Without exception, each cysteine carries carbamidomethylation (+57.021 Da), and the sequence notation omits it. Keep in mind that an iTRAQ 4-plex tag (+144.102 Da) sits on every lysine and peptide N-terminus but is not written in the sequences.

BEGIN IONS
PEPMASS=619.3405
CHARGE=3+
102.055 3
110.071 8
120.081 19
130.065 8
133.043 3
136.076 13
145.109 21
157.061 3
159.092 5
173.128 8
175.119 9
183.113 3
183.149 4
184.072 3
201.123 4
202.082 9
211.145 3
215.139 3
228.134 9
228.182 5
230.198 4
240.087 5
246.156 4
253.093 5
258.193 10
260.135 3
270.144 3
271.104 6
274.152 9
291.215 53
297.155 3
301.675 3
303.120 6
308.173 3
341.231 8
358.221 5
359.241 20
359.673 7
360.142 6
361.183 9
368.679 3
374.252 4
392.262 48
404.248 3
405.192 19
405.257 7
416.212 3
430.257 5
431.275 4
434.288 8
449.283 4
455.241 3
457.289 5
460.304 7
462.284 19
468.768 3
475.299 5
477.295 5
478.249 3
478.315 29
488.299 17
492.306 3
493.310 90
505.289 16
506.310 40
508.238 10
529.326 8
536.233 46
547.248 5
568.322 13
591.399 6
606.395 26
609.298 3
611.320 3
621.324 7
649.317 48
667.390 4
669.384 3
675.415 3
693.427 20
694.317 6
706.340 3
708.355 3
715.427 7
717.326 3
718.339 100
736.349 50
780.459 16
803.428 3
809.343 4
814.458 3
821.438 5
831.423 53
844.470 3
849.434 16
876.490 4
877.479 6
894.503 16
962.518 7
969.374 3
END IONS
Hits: {"EMMLSIINSSITTK": "very high"}
Modified residues: only the fixed ones | Elemental formula: C74[13C]6H142N18[15N]2O25S2 | Theoretical neutral mass: 1855.0038 Da | Matched intensity: 62% | Cleavages seen: 13 of 13 | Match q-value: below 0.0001 | Source protein: T-complex protein 1 subunit gamma (Cct3, P80318) | Residues: 150-163 | Neutral mass: 1855.000 Da | Residues the ladder does not order: none
Fragment ions:
mz,ion
718.339,b(5)-H2O
493.310,y(3)
831.423,b(6)-H2O
291.215,y(1)
736.349,b(5)
392.262,y(2)
649.317,b(4)
536.233,b(3)
606.395,y(4)
145.109,intact tag
693.427,y(5)
405.192,b(2)
780.459,y(6)
849.434,b(6)
894.503,y(7)
508.238,a(3)
202.082,int NS
228.134,int IN
274.152,b(1)
173.128,int LS-CO
962.518,b(7)
621.324,a(4)
877.479,y(7)-NH3
821.438,a(6)
475.299,y(3)-H2O
201.123,int LS
876.490,y(7)-H2O
246.156,a(1)
374.252,y(2)-H2O
184.072,int NS-H2O
708.355,a(5)
215.139,int IT
675.415,y(5)-H2O
183.113,int LS-H2O
102.055,imm E

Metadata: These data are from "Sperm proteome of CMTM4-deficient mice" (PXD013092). The sample was prepared from Mus musculus. Recorded for this sample: material: sperm; itraq mix: Cmtm4 knockout and wild type. Protease for the digest: trypsin. What were the spectra measured on? Q Exactive.